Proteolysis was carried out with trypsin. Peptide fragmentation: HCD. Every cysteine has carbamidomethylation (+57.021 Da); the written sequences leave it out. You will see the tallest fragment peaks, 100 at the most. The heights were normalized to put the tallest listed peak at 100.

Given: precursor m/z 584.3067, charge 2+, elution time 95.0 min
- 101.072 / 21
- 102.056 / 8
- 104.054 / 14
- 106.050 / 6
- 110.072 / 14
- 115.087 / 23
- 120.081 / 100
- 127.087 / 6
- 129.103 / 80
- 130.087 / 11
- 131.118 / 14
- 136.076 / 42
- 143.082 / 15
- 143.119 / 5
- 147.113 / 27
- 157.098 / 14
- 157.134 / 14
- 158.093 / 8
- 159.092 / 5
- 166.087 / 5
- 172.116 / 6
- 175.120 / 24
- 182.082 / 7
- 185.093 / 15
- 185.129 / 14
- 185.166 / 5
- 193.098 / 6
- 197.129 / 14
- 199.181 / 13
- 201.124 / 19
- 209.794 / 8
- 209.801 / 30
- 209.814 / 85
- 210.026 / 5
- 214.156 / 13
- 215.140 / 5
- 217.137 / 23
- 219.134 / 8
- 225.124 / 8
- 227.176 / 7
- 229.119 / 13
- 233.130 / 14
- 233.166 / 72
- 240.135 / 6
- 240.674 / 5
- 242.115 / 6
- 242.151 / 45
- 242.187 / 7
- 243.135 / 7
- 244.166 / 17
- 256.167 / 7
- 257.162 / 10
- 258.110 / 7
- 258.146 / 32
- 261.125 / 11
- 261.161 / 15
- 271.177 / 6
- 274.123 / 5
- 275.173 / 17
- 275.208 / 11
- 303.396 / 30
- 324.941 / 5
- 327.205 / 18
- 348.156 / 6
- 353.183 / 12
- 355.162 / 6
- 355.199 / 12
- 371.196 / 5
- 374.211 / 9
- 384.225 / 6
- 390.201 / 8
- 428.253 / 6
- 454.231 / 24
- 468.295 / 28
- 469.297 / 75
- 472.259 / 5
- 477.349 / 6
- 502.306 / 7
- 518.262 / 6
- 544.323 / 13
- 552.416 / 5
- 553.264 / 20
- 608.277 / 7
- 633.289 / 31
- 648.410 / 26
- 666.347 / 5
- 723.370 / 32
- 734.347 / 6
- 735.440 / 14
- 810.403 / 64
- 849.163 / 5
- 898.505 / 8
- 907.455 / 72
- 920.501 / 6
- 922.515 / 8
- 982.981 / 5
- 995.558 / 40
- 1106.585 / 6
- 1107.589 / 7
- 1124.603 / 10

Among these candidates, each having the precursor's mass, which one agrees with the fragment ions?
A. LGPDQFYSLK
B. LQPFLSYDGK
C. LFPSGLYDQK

C fits best. Matched ions (b and y): 1 for A, 2 for B and 10 for C.

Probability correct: 99%
Peak labels:
147.113 y1
275.173 y2
390.201 y3
553.264 y4
666.347 y5
723.370 y6
810.403 y7
907.455 y8
454.231 y8++
261.161 b2
129.103 y1-H2O
130.087 y1-NH3
257.162 y2-H2O
258.146 y2-NH3
353.183 y6-H2O++
233.166 a2
242.115 int(PSG)
355.199 int(PSGL)
518.262 int(PSGLY)
633.289 int(PSGLYD)
101.072 imm(Q)
120.081 imm(F)
136.076 imm(Y)